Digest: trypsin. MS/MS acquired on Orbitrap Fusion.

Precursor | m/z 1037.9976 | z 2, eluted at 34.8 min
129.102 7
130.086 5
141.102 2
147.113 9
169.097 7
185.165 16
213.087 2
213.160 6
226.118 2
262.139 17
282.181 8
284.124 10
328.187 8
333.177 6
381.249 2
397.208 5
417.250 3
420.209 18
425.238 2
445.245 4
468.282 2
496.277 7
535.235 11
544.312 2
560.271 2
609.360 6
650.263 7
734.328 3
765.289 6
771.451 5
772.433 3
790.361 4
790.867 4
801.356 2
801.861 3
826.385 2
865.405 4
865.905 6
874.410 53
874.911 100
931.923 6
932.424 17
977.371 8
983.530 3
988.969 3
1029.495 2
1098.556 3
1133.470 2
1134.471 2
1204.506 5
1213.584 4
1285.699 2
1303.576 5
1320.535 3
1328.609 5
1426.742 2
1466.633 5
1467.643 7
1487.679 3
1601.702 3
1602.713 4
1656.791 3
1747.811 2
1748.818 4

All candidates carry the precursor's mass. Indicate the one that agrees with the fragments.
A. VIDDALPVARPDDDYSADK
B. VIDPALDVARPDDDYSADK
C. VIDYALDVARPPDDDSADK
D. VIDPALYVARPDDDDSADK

D

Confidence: 0.99
Ion assignments:
- 129.10: y1-H2O
- 130.09: y1-NH3
- 141.10: internal PA-CO
- 147.11: y1
- 169.10: internal PA
- 185.17: a2
- 213.09: internal DP
- 213.16: b2
- 262.14: y2
- 282.18: internal PAL
- 284.12: internal DPA
- 328.19: b3
- 333.18: y3
- 397.21: internal IDPA
- 420.21: y4
- 425.24: b4
- 445.25: internal PALY
- 468.28: a5
- 496.28: b5
- 535.24: y5
- 544.31: internal PALYV
- 609.36: b6
- 650.26: y6
- 765.29: y7
- 790.36: y14²⁺
- 790.87: y14²⁺+i
- 865.41: y16-H2O²⁺
- 865.91: y16-H2O²⁺+i
- 874.41: y16²⁺
- 874.91: y16²⁺+i
- 931.92: y17²⁺
- 977.37: y9
- 1029.50: p-NH3²⁺
- 1133.47: y10
- 1134.47: y10+i
- 1204.51: y11
- 1303.58: y12
- 1466.63: y13
- 1467.64: y13+i
- 1747.81: y16
- 1748.82: y16+i